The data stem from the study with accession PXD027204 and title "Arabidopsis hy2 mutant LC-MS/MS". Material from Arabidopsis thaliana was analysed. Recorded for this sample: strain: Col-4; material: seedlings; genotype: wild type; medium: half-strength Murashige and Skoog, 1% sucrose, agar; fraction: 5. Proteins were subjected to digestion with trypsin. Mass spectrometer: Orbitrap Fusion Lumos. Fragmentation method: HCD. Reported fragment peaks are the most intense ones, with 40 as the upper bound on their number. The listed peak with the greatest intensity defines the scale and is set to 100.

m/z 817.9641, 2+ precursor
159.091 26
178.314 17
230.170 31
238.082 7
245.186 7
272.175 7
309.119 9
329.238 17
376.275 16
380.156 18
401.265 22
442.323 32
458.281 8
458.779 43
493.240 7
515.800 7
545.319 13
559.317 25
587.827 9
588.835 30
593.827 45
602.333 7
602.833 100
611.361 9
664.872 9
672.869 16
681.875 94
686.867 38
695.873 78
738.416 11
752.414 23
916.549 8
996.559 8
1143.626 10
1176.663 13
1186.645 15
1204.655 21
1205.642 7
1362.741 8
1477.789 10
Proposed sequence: [TMT6plex]-VK[TMT6plex]DDNSSWIL [0.99]
Formula: C68[13C]8H121N15[15N]2O22
Calculated mass: 1633.9081 Da
Share of listed intensity explained: 51%
Cleavages seen: 7 of 9
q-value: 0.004
Annotation: W immonium at 159.091, whole tag at 230.170, y2 at 245.186, b1 at 329.238, b5^2+ at 515.800, b6^2+ at 559.317, b7-H2O^2+ at 593.827, b7^2+ at 602.833, b8-H2O^2+ at 686.867, b8^2+ at 695.873, b9^2+ at 752.414, b4 at 916.549, a7 at 1176.663, b7-H2O at 1186.645, b7 at 1204.655